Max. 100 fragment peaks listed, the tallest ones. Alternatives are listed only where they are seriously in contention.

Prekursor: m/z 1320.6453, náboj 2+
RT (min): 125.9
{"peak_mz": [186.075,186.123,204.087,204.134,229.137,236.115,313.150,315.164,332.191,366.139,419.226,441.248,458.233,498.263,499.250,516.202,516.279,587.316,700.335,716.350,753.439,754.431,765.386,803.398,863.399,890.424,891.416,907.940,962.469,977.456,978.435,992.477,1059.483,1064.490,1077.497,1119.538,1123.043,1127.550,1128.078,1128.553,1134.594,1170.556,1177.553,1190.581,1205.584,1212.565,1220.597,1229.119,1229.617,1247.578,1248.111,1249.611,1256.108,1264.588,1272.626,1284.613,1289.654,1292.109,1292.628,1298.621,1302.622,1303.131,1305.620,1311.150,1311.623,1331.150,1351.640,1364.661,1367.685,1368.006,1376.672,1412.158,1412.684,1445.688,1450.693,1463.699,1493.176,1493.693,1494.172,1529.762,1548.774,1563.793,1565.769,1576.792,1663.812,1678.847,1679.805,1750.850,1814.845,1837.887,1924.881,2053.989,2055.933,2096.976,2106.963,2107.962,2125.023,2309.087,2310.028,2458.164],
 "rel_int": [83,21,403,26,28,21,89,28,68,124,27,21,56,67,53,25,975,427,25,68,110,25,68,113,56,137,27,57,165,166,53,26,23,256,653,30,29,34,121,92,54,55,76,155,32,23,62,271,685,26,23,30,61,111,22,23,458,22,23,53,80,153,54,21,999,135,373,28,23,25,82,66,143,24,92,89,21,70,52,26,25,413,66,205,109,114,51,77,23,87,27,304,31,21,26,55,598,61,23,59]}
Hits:
#1 ETARQNYVDLVSSLSSSSEAPSQGK 99%
Chemical formula: C109H178N32O44
Precursor mass error: +3.2 ppm
Backbone bonds with an ion: 22 of 24
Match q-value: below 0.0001
Protein: Enoyl-CoA delta isomerase 2 (Eci2, Q9WUR2)
Residues: 103-127
Neutral mass: 2639.276 Da
Stretches of unproven order: A3-R4, Q5-N6
Interpreted peaks:
186.123: y2-H2O
204.134: y2
313.150: internal PSQ
315.164: y3-NH3
332.191: y3
419.226: y4
458.233: b4
498.263: y5-H2O
499.250: y5-NH3
516.279: y5
587.316: y6
700.335: b6
716.350: y7
803.398: y8
863.399: b7
890.424: y9
962.469: b8
977.456: y10
1059.483: b9-H2O
1064.490: y11
1077.497: b9
1177.553: y12
1190.581: b10
1205.584: y23 2+
1247.578: b24 2+
1256.108: y24 2+
1264.588: y13
1272.626: b11-NH3
1289.654: b11
1311.623: prec-H2O 2+
1351.640: y14
1376.672: b12
1445.688: b13-H2O
1450.693: y15
1463.699: b13
1563.793: y16
1576.792: b14
1663.812: b15
1678.847: y17
1750.850: b16
1837.887: b17
2053.989: b19
2106.963: b20-H2O
2107.962: b20-NH3
2125.023: b20
2309.087: b22

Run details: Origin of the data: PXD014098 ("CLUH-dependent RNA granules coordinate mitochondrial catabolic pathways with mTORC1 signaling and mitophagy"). The sample originates from Mus musculus. Sample details: material: primary hepatocytes; genotype: liver-specific Cluh knockout. Digest: trypsin. The spectra come from Q Exactive, and fragmentation was by HCD.